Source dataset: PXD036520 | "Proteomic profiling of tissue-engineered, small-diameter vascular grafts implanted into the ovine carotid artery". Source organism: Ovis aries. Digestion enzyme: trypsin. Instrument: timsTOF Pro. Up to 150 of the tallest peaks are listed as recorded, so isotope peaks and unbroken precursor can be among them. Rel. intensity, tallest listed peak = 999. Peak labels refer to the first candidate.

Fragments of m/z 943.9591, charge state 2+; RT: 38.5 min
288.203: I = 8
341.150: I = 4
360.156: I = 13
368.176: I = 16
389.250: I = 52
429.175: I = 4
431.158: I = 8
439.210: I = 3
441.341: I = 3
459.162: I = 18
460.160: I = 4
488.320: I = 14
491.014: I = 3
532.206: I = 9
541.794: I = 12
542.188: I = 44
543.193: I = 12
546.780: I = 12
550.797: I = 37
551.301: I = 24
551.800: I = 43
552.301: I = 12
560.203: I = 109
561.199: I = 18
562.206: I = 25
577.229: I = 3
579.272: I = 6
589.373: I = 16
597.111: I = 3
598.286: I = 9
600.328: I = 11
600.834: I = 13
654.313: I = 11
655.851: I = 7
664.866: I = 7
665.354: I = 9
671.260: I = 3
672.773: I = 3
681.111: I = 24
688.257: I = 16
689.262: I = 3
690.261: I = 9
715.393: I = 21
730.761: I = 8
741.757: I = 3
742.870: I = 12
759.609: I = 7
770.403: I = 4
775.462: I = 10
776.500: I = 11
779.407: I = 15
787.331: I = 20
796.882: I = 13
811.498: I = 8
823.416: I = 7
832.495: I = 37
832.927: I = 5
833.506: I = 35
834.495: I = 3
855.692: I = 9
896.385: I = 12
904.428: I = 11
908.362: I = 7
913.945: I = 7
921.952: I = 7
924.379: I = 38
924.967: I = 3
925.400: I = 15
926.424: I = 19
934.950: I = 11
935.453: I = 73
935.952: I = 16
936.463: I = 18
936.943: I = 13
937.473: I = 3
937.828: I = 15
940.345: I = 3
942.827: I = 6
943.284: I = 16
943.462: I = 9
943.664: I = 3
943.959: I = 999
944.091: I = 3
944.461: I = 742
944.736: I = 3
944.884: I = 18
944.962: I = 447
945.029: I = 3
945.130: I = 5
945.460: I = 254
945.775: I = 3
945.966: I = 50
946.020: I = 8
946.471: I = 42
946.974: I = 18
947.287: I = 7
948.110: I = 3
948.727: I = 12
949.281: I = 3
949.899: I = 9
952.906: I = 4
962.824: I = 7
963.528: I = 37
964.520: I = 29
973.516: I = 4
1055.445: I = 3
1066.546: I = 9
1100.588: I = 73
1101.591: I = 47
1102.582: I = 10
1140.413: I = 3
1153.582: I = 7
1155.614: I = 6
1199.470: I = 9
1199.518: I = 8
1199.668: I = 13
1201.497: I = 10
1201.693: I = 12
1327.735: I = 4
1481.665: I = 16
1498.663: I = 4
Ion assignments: y2 +LR (288.203); y3 +T (389.250); y4 +V (488.320); y5 +T (589.373); y7 +SV (775.462); y8 +G (832.495); y9 +M (963.528); y10 +H (1100.588); y10++ (550.797); y11 +V (1199.668); y11++ (600.328); y12 +Q (1327.735); y14++ +ET (779.407); b4 (459.162); b5 +T (560.203); b6 +Q (688.257); b7 +V (787.331); b8 +H (924.379); b9 +M (1055.445); b11 +GS (1199.470); b14 +VTV (1498.663); y10-H2O++ (541.794); y12-NH3++ (655.851); y14-H2O++ (770.403); b5-H2O (542.188); b14-NH3 (1481.665); a4 (431.158); a5 (532.206); prec-H2O++ (934.950); prec-NH3++ (935.453); prec++ (943.959); int(VHM) (368.176); b5-H2O iso1 (543.193); y10++ iso1 (551.301); y11++ iso1 (600.834); b6 iso1 (689.262); y8 iso1 (833.506); prec-NH3++ iso1 (935.952); prec++ iso1 (944.461); prec++ iso2 (944.962); prec++ iso3 (945.460); y10 iso1 (1101.591)
Sequences that fit:
  C(pyrocam)VSETQVHMGSVTVTLR	0.70
  none of these	0.30
Precursor neutral mass: 1885.904 Da